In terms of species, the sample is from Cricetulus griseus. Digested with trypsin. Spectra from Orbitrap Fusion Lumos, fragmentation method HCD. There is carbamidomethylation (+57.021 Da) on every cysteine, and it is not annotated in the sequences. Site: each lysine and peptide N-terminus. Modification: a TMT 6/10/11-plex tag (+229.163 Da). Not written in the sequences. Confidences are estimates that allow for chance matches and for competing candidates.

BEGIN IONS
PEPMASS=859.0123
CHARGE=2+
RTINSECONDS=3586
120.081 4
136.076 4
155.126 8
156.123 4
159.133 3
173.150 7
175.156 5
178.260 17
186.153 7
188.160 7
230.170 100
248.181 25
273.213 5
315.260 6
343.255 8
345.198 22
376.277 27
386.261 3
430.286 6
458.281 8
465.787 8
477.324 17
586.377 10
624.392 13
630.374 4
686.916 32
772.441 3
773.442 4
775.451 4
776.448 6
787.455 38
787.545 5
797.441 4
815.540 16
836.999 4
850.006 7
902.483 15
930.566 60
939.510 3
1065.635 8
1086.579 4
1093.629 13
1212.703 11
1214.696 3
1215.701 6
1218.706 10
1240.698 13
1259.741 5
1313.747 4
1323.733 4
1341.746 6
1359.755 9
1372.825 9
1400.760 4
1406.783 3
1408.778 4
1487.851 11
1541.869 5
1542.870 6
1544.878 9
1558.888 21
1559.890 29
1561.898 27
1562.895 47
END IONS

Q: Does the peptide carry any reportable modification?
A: Modifications to report: none.

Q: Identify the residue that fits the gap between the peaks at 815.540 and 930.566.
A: Measured gap 115.026 versus residue mass 115.027: a match to aspartate (D).

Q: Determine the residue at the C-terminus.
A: K = lysine.

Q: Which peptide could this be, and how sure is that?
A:
* DLKDYFTK 99%

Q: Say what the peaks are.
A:
120.081 → imm. F
136.076 → imm. Y
230.170 → intact tag
345.198 → b1
376.277 → y1
430.286 → a2
458.281 → b2
465.787 → b4++
477.324 → y2
586.377 → LKD internal
624.392 → y3
630.374 → y6++
686.916 → y7++
787.455 → y4
787.545 → a3
815.540 → b3
850.006 → prec-H2O++
902.483 → y5
930.566 → b4
1065.635 → a5
1093.629 → b5
1212.703 → a6
1240.698 → b6
1259.741 → y6
1313.747 → a7
1323.733 → b7-H2O
1341.746 → b7
1372.825 → y7

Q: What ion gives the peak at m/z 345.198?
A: Peak m/z 345.198 -> b1: the first residue (D), charge 1+.

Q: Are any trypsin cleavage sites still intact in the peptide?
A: Yes, 1: after K3.

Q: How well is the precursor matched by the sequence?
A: The calculated value is m/z 859.0106, and the resulting error is +2.0 ppm.